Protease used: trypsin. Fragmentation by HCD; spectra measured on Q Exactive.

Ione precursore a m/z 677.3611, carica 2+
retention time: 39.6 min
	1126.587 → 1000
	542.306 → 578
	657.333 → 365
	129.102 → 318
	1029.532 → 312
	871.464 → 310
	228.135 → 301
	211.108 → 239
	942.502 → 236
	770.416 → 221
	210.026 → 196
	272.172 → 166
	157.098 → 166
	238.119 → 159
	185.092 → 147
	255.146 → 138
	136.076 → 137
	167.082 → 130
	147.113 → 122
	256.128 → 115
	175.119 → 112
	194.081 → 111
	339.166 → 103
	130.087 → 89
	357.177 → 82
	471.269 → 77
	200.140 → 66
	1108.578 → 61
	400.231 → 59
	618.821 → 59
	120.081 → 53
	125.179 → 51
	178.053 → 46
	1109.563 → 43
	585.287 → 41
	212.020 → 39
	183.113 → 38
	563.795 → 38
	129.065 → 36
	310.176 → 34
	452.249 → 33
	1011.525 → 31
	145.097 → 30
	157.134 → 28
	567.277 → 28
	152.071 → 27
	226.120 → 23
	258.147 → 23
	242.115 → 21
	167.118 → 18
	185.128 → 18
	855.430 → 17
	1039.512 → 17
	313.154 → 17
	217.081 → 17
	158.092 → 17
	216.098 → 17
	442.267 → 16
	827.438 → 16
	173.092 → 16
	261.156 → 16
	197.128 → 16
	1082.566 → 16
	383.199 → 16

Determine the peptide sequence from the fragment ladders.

The precursor m/z of 677.3611 at charge 2+ translates to a neutral mass of 1352.708 Da.

y series from the C-terminal end, starting value H2O + H+ (19.018):
y1 175.119: +156.101 = R
y2 272.172: +97.053 = P
y3 400.231: +128.059 = Q
y4 471.269: +71.038 = A
y5 542.306: +71.037 = A
y6 657.333: +115.027 = D
y7 770.416: +113.083 = L/I
y8 871.464: +101.048 = T
y9 942.502: +71.038 = A
y10 1029.532: +87.030 = S
y11 1126.587: +97.055 = P
MH+ minus the last y ion: 227.13 = a gap, perhaps A + R, or L/I + N, or Q + V

Putting the steps together: [gap 227.13]PSATLDAAQPR. This is not a full sequence. I and L are not distinguished.

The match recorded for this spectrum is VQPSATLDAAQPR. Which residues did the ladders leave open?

227.13 = VQ (calculated 227.127)
Calculated mass 1352.705 Da; observed 1352.708 Da.

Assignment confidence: 0.99
Annotated peaks: internal AT-CO at 145.097 | internal PS-CO at 157.098 | y1-NH3 at 158.092 | internal PS-H2O at 167.082 | internal AT at 173.092 | y1 at 175.119 | internal PS at 185.092 | a2 at 200.140 | b2-NH3 at 211.108 | internal QP at 226.120 | b2 at 228.135 | internal PSA-H2O at 238.119 | y2-NH3 at 255.146 | internal PSA at 256.128 | y2 at 272.172 | internal PSAT at 357.177 | y3 at 400.231 | y4 at 471.269 | y5 at 542.306 | y11++ at 563.795 | b6-NH3 at 567.277 | internal PSATLD at 585.287 | y12-H2O++ at 618.821 | y6 at 657.333 | y7 at 770.416 | y8 at 871.464 | y9 at 942.502 | y10-H2O at 1011.525 | y10 at 1029.532 | y11-H2O at 1108.578 | y11-NH3 at 1109.563 | y11 at 1126.587